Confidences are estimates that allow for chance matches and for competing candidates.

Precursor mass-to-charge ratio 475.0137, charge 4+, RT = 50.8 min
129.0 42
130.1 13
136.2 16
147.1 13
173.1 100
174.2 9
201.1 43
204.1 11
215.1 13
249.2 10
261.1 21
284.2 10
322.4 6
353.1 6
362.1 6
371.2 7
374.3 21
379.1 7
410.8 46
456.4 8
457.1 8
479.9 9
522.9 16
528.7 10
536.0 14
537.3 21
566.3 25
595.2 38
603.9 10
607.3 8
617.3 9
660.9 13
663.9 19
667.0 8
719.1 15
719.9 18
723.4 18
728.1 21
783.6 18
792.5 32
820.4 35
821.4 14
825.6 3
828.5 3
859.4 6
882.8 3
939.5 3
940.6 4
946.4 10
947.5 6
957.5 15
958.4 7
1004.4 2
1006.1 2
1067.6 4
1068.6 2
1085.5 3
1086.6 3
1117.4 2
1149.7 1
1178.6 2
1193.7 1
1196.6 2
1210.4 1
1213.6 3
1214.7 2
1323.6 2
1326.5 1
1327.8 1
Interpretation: LSLEQIQKHPWYLGGK
ID confidence: 99%
Next best: none in contention
PTMs: none | Formula: C89H137N23O23 | Calculated mass: 1896.0258 Da | Error: -0.0 ppm | Intensity explained: 70% | Bonds covered: 15 of 15 | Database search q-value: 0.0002 | Species: Mus musculus | Order not fixed by the main ion series: none
Matched peaks: 129.0 is y1-H2O | 136.2 is imm. Y | 147.1 is y1 | 173.1 is a2 | 201.1 is b2 | 204.1 is y2 | 261.1 is y3 | 362.1 is y6++ | 374.3 is y4 | 410.8 is y7++ | 528.7 is y13+++ | 537.3 is y5 | 566.3 is y14+++ | 595.2 is y15+++ | 607.3 is y10++ | 663.9 is y11++ | 723.4 is y6 | 728.1 is y12++ | 783.6 is y13-H2O++ | 792.5 is y13++ | 820.4 is y7 | 821.4 is y7 isotope | 940.6 is b8 | 957.5 is y8 | 958.4 is y8 isotope | 1085.5 is y9 | 1196.6 is y10-NH3 | 1213.6 is y10 | 1214.7 is y10 isotope

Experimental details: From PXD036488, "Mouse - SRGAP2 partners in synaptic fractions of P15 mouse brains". Sample source (organism): Mus musculus. The sample: strain: Swiss; material: brain synaptic membrane fraction; time: postnatal day 15; extract: co-immunoprecipitation, on-bead tryptic digest. The digest was prepared with trypsin. Data were collected with HCD fragmentation on Orbitrap Fusion. The fragment scans are low resolution (about ±0.5 m/z).